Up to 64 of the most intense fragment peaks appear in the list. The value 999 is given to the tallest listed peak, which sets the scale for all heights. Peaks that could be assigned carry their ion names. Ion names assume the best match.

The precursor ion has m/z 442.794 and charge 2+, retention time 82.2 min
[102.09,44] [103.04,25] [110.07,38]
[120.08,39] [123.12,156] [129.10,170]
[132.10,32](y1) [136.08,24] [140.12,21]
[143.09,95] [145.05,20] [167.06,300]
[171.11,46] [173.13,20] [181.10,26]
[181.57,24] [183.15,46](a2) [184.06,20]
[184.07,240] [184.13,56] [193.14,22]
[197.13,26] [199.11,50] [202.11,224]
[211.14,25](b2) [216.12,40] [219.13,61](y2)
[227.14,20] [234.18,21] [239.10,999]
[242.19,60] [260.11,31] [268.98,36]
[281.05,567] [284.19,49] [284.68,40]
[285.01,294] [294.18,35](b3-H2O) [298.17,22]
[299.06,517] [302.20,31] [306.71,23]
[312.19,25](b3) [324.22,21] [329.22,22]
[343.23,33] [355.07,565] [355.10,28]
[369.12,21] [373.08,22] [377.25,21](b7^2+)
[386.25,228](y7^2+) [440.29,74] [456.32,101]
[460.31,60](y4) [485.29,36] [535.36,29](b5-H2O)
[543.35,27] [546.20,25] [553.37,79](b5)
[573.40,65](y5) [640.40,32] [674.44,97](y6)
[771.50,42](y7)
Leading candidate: IPTLKISL
Match confidence: 0.90
Also possible: nothing close
Protein: Pre-mRNA-processing-splicing factor 8 (PRPF8, Q6P2Q9)
Protein's organism: Homo sapiens
Precursor neutral mass: 883.573 Da
Order not fixed by the main ion series: none

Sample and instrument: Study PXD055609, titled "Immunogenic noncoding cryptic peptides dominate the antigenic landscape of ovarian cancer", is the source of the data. Derived from Homo sapiens. The study asks whether HLA class I presents immunogenic cryptic peptides from noncoding genomic regions in ovarian cancer. HLA-I immunopeptidomics combined with RNA sequencing was applied to five metastatic ovarian tumors, and prioritized cryptic peptides were tested for stimulation of autologous CD8+ T cells. Conditions of this sample: clinical group: metastatic ovarian cancer; extract: HLA class I immunopeptidome. Enzyme: none (no digestion step). Instrument: Orbitrap Eclipse; fragmentation: HCD.